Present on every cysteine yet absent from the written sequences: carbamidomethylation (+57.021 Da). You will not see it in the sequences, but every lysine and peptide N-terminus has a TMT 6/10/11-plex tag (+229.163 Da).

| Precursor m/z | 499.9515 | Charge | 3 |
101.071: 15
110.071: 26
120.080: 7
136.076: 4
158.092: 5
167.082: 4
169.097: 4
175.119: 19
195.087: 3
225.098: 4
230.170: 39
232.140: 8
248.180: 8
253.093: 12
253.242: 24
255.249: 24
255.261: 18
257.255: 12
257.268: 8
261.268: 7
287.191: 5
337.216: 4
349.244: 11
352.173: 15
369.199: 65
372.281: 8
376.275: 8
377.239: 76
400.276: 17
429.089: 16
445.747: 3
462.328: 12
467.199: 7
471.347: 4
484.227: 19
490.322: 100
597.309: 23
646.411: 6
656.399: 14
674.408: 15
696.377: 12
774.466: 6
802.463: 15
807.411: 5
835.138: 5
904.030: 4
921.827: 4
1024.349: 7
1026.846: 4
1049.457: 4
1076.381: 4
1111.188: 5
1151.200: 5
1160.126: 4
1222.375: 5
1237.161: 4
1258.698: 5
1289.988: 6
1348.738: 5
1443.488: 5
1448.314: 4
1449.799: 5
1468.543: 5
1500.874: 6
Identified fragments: 175.119: y1 | 232.140: y2 | 369.199: y3 | 484.227: y4 | 597.309: y5 | 696.377: y6 | 377.239: b1 | 490.322: b2 | 674.408: b4 | 802.463: b5 | 158.092: y1-NH3 | 352.173: y3-NH3 | 467.199: y4-NH3 | 807.411: y7-NH3 | 656.399: b4-H2O | 349.244: a1 | 462.328: a2 | 646.411: a4 | 774.466: a5 | 195.087: internal HG | 225.098: internal DH-CO | 253.093: internal DH | 101.071: imm. Q | 110.071: imm. H | 120.080: imm. F | 230.170: intact tag
Candidate sequences: {"FLPSQVIDHGR": "99%"}
Formula: C65[13C]4H109N18[15N]O18; Theoretical neutral mass: 1496.8303 Da; Error: +1.6 ppm; Bonds covered: 9 of 10; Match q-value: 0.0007; Precursor neutral mass: 1496.833 Da; Specificity: one end was not made by the enzyme; Residues whose order the peaks leave open: P3-S4

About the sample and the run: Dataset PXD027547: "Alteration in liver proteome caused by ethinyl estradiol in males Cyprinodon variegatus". The sample was sourced from Cyprinodon variegatus. Sample details: run type: fraction series; material: liver; sex: male; TMT mix: 5 ethinyl estradiol 100 ng/L pools and 5 solvent control (DMSO) pools; time: 7 days exposure. The sample was digested using trypsin. Recorded on LTQ Orbitrap Elite.